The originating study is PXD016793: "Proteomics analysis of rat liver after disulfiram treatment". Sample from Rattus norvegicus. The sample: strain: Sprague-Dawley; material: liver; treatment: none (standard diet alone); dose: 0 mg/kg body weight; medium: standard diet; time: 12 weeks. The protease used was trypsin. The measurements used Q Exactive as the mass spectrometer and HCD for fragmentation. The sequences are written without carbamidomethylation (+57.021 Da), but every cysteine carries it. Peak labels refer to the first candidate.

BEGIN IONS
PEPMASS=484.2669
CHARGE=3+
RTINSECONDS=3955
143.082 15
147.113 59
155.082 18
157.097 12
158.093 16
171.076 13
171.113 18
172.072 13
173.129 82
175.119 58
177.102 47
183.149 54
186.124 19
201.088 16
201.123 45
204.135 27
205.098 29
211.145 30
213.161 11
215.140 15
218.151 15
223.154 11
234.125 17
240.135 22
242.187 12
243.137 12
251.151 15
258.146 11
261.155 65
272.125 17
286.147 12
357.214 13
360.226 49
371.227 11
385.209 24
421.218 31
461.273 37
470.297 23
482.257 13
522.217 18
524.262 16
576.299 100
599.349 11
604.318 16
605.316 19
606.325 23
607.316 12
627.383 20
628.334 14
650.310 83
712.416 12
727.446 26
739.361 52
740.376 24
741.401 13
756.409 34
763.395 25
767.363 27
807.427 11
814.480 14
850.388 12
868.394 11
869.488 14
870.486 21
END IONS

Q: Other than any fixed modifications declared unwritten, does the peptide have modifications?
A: Yes, report deamidation on N8.

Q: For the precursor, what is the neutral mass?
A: A neutral mass of 1449.779 Da follows from (m/z − 1.00728) × 3.

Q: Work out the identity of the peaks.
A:
ion	m/z
y1	147.113
y2-H2O	186.124
y2	204.135
TVG-H2O internal	240.135
b2	242.187
TVG internal	258.146
y3	261.155
KEV internal	357.214
y4	360.226
b3	371.227
y5	461.273
b4	470.297
y6	576.299
y11++	605.316
b6	712.416
y7	739.361
y8-H2O	850.388
y8	868.394

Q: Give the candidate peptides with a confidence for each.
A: IKEVLEYN(deam)TVGGK
Match probability: 99%

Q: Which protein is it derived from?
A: Farnesyl pyrophosphate synthase (Fdps, P05369), residues 45 to 57; it is shared, with other genes numbering 1.

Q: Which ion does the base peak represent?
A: Peak at m/z 576.299, assigned y6: the last 6 residues (NTVGGK), charge 1+.

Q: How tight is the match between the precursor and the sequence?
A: m/z (calc) = 484.2644; error = +5.1 ppm.